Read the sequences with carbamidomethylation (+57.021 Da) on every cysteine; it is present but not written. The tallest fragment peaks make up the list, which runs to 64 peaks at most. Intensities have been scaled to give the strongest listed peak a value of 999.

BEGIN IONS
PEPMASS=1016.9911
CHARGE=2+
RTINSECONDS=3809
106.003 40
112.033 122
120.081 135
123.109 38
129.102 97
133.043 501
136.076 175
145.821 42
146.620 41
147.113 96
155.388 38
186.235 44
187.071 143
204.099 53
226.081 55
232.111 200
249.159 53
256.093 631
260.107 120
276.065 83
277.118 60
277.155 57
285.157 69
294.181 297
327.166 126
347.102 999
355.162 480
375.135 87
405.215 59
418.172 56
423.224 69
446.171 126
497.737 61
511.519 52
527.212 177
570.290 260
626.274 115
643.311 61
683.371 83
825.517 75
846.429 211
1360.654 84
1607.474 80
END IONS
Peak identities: 120.081 (Imm-F); 129.102 (y1-H2O); 133.043 (Imm-C(cam)); 136.076 (Imm-Y); 147.113 (y1); 187.071 (b2); 232.111 (int CV-CO); 260.107 (int CV); 276.065 (int DC); 277.118 (int FE); 277.155 (y2-NH3); 285.157 (int NAV); 294.181 (y2); 347.102 (b3); 375.135 (int DCV); 405.215 (y3-H2O); 418.172 (a4); 423.224 (y3); 446.171 (b4); 570.290 (y4); 683.371 (y5); 846.429 (y6)
Suggested sequence: ADCVVQTENAVYIFEFK
Probability: 0.99
Lower-ranked matches: none
Modified residues: only the fixed ones; Molecular formula: C92H137N21O29S; Calculated mass: 2031.9612 Da; Explained intensity: 62%; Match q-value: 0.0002; Order taken from the database: A1-D2, V5-V11

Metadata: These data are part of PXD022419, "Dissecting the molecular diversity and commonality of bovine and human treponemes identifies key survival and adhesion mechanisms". Sample details: organism: Treponema pedis; material: cell pellet. Protease for the digest: trypsin. The measurements were made on Q Exactive.